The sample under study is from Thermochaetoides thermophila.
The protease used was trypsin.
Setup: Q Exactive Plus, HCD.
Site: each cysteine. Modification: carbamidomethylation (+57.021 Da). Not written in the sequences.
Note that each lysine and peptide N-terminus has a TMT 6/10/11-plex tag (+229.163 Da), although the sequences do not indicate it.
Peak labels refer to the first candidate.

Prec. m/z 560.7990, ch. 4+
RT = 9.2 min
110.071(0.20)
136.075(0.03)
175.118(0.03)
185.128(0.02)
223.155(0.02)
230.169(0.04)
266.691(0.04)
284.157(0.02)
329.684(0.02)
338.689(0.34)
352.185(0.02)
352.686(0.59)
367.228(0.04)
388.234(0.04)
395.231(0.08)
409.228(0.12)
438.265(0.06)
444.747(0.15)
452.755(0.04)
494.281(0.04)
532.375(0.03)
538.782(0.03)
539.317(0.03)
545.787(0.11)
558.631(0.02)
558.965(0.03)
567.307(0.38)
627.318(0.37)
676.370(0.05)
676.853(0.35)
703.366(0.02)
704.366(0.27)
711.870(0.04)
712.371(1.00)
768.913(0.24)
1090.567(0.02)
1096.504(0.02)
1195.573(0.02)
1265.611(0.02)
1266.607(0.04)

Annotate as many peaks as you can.
imm(H) = 110.071 | imm(Y) = 136.075 | y1 = 175.118 | internal-IA = 185.128 | intact tag = 230.169 | y2²⁺ = 266.691 | b3²⁺ = 284.157 | b4²⁺ = 352.686 | b1 = 367.228 | y4²⁺ = 388.234 | b5²⁺ = 409.228 | b2 = 438.265 | b6²⁺ = 444.747 | y5²⁺ = 452.755 | b7²⁺ = 494.281 | y2 = 532.375 | a3 = 539.317 | y7²⁺ = 545.787 | y12³⁺ = 558.631 | y12³⁺ M+1 = 558.965 | b3 = 567.307 | y8²⁺ = 627.318 | a4 = 676.370 | y9²⁺ = 676.853 | y10-H2O²⁺ = 703.366 | b4 = 704.366 | y10²⁺ = 712.371 | y11²⁺ = 768.913 | y7 = 1090.567

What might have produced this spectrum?
- HAEHIAVYGEENEKR: firm

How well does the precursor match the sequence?
Calculation gives m/z 560.8011, hence an error of -3.7 ppm.

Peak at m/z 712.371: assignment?
The signal at m/z 712.371 corresponds to y10²⁺, namely the last 10 residues (AVYGEENEKR), charge 2+.

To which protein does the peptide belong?
Glutamine synthetase (CTHT_0003770, G0RZQ2, Chaetomium thermophilum), residues 282 to 296.